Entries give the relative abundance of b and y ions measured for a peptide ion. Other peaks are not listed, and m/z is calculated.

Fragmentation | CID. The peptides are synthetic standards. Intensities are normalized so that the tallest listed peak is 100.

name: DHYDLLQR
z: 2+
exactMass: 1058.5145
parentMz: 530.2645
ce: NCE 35
ions:
  175.119: 3.6  # y1+
  253.093: 58.9  # b2+
  265.176: 0.1  # y4++
  266.095: 0.1  # b4++
  303.178: 5.8  # y2+
  404.222: 0.1  # y6++
  416.156: 31.2  # b3+
  416.262: 31.2  # y3+
  443.209: 0.2  # b7++
  472.751: 46.8  # y7++
  644.267: 47.5  # b5+
  644.373: 47.5  # y5+
  757.352: 6.0  # b6+
  807.436: 100.0  # y6+
  885.410: 3.8  # b7+
  944.495: 0.1  # y7+

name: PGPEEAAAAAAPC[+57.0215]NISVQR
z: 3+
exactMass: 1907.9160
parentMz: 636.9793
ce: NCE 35
ions:
  245.143: 3.0  # y4++
  252.134: 0.8  # b3+
  303.178: 6.2  # y2+
  381.177: 2.8  # b4+
  402.246: 7.5  # y3+
  438.721: 9.1  # y7++
  487.248: 100.0  # y8++
  489.278: 18.8  # y4+
  510.219: 2.8  # b5+
  522.766: 39.5  # y9++
  558.285: 6.4  # y10++
  581.257: 8.3  # b6+
  593.803: 19.6  # y11++
  602.362: 22.7  # y5+
  629.322: 12.1  # y12++
  652.294: 3.2  # b7+
  664.841: 1.4  # y13++
  700.359: 3.9  # y14++
  716.405: 4.8  # y6+
  723.331: 14.0  # b8+
  764.880: 1.6  # y15++
  794.368: 18.3  # b9+
  829.402: 4.0  # y16++
  865.405: 24.0  # b10+
  876.436: 6.1  # y7+
  877.928: 1.2  # y17++
  906.439: 3.2  # y18++
  936.442: 39.6  # b11+
  973.488: 88.8  # y8+
  1033.495: 0.5  # b12+
  1044.526: 5.7  # y9+
  1115.563: 3.1  # y10+
  1307.568: 0.2  # b14+

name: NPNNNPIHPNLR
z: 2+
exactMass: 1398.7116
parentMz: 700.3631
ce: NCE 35
ions:
  212.103: 1.6  # b2+
  288.203: 1.1  # y2+
  326.146: 2.9  # b3+
  402.246: 1.3  # y3+
  423.751: 3.3  # y7++
  440.189: 5.5  # b4+
  451.217: 0.3  # b8++
  480.772: 4.2  # y8++
  499.299: 100.0  # y4+
  537.794: 11.3  # y9++
  554.232: 27.5  # b5+
  556.765: 0.3  # b10++
  594.815: 41.4  # y10++
  636.358: 30.5  # y5+
  643.342: 38.7  # y11++
  651.284: 13.6  # b6+
  749.442: 3.1  # y6+
  764.369: 7.8  # b7+
  846.494: 47.9  # y7+
  901.427: 57.6  # b8+
  960.537: 13.9  # y8+
  998.480: 1.2  # b9+
  1074.580: 15.3  # y9+
  1112.523: 1.3  # b10+
  1188.623: 2.3  # y10+
  1225.607: 3.0  # b11+

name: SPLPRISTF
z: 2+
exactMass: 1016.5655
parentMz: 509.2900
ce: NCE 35
ions:
  166.086: 4.5  # y1+
  185.092: 6.7  # b2+
  267.134: 3.4  # y2+
  276.169: 0.1  # b5++
  298.176: 22.7  # b3+
  312.179: 0.3  # y5++
  332.711: 0.3  # b6++
  354.166: 1.7  # y3+
  360.706: 3.6  # y6++
  376.227: 0.9  # b7++
  395.229: 2.6  # b4+
  417.248: 40.3  # y7++
  426.751: 7.5  # b8++
  465.774: 14.2  # y8++
  467.250: 2.2  # y4+
  551.330: 3.0  # b5+
  623.351: 2.6  # y5+
  664.414: 5.3  # b6+
  720.404: 100.0  # y6+
  751.446: 4.0  # b7+
  833.488: 15.9  # y7+
  852.494: 8.1  # b8+
  930.541: 0.4  # y8+

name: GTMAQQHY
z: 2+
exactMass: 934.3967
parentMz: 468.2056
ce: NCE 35
ions:
  159.076: 5.7  # b2+
  182.081: 2.8  # y1+
  288.132: 1.0  # y4++
  290.117: 7.0  # b3+
  319.140: 9.2  # y2+
  323.651: 0.5  # y5++
  361.154: 19.1  # b4+
  377.669: 4.6  # b7++
  389.171: 100.0  # y6++
  439.695: 3.7  # y7++
  447.199: 20.0  # y3+
  489.213: 8.5  # b5+
  575.257: 38.4  # y4+
  617.271: 4.0  # b6+
  646.294: 64.3  # y5+
  754.330: 5.7  # b7+
  777.335: 35.8  # y6+

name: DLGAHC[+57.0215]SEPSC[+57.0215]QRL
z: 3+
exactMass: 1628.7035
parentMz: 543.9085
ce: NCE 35
ions:
  208.634: 0.1  # y3++
  229.118: 9.4  # b2+
  247.622: 0.1  # b5++
  286.140: 1.7  # b3+
  288.203: 2.2  # y2+
  288.650: 2.2  # y4++
  327.637: 1.8  # b6++
  332.166: 0.5  # y5++
  357.177: 2.2  # b4+
  380.692: 100.0  # y6++
  416.262: 5.6  # y3+
  435.674: 35.9  # b8++
  445.213: 1.9  # y7++
  484.201: 9.2  # b9++
  488.729: 1.9  # y8++
  494.236: 9.5  # b5+
  527.717: 9.9  # b10++
  568.745: 1.3  # y9++
  576.292: 7.7  # y4+
  607.732: 1.9  # b11++
  637.274: 2.8  # y10++
  654.266: 8.1  # b6+
  663.324: 6.5  # y5+
  671.761: 2.0  # b12++
  672.793: 2.1  # y11++
  701.304: 54.2  # y12++
  741.298: 3.4  # b7+
  749.812: 6.1  # b13++
  757.846: 2.3  # y13++
  760.377: 29.7  # y6+
  870.341: 38.9  # b8+
  889.420: 0.5  # y7+
  967.394: 0.1  # b9+
  976.452: 0.1  # y8+
  1054.426: 0.5  # b10+
  1136.482: 0.1  # y9+
  1214.457: 0.1  # b11+

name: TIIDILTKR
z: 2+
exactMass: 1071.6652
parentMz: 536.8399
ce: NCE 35
ions:
  175.119: 7.3  # y1+
  215.139: 19.6  # b2+
  259.176: 0.1  # y4++
  303.214: 3.7  # y2+
  315.719: 9.4  # y5++
  328.223: 3.7  # b3+
  373.232: 4.9  # y6++
  404.262: 15.0  # y3+
  429.774: 100.0  # y7++
  443.250: 10.8  # b4+
  449.784: 0.6  # b8++
  486.316: 9.6  # y8++
  517.346: 25.7  # y4+
  556.334: 3.9  # b5+
  630.430: 24.5  # y5+
  669.418: 2.4  # b6+
  745.457: 43.7  # y6+
  770.466: 2.2  # b7+
  858.541: 64.6  # y7+
  898.561: 4.3  # b8+
  971.625: 0.2  # y8+